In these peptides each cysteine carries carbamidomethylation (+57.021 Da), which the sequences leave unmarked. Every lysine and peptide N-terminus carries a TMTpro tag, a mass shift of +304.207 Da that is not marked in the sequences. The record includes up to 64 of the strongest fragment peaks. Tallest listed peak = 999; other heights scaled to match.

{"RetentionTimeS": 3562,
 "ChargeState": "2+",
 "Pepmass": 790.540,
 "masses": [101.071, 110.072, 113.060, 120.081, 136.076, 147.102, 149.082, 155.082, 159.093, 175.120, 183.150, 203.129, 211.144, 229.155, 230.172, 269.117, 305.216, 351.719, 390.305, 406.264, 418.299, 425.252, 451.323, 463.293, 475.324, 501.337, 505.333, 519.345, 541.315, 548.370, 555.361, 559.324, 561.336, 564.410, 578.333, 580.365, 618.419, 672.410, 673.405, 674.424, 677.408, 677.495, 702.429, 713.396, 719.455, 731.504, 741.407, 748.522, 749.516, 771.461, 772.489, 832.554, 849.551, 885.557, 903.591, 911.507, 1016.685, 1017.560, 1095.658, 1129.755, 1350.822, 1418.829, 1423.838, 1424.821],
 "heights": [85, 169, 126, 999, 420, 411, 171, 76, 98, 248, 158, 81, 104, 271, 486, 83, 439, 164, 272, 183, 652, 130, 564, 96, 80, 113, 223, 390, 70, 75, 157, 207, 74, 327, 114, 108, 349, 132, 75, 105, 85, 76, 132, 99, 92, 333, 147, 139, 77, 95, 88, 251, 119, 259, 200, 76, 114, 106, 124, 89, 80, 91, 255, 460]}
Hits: {"LSLLTAILK": "99%"}
Mods: only the fixed ones
Chemical formula: C62[13C]14H136N12[15N]4O18
Protein's organism: Mus musculus
Precursor neutral mass: 1579.065 Da
Fragment assignments:
451.323  y1
564.410  y2
677.495  y3
748.522  y4
418.299  b1
505.333  b2
618.419  b3
731.504  b4
832.554  b5
903.591  b6
1016.685  b7
1129.755  b8
390.305  a1
305.216  intact tag

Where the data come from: The analysed material came from Mus musculus. The sample: material: medial prefrontal cortex. Peptides were generated by digestion with trypsin. Instrument: Orbitrap Fusion Lumos.